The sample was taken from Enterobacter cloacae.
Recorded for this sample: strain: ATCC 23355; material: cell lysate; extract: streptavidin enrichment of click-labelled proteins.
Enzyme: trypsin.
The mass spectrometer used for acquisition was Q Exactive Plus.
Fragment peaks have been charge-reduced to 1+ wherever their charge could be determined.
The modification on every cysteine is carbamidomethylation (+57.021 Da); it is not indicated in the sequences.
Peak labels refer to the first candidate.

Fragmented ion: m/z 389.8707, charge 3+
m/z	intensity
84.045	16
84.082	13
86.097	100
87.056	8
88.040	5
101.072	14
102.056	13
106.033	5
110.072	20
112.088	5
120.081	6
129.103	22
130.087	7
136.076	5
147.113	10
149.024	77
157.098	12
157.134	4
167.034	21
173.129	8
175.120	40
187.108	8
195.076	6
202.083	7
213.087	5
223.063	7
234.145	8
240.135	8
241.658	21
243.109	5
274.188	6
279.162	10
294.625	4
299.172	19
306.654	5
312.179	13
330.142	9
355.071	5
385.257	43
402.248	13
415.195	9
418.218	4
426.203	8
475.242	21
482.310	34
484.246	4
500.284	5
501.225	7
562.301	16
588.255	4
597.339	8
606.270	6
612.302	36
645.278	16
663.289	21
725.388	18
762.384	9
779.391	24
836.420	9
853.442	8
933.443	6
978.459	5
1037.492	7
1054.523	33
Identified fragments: 175.120 -> y1 +R; 312.179 -> y2 +H; 475.242 -> y3 +Y; 612.302 -> y4 +H; 306.654 -> y4++; 725.388 -> y5 +L; 853.442 -> y6 +Q; 484.246 -> y7++ +N; 1054.523 -> y8 +S; 836.420 -> y6-NH3; 1037.492 -> y8-NH3; 426.203 -> b4-NH3; 173.129 -> a2; 330.142 -> int. SNQ; 84.045 -> immonium Q-NH3; 86.097 -> immonium L/I; 87.056 -> immonium N; 101.072 -> immonium Q; 110.072 -> immonium H; 112.088 -> immonium R-NH3; 136.076 -> immonium Y
Likeliest peptide: ISNQLHYHR
Probability: 99%
Calculated monoisotopic mass: 1166.5945 Da; Mass error: -3.6 ppm; Share of listed intensity explained: 42%; Bond coverage: 8 of 8; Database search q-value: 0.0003; Protein: mannose-1-phosphate guanylyltransferase (HWQ14_12995, A0A7H8UFG3); Taxon: Enterobacter cloacae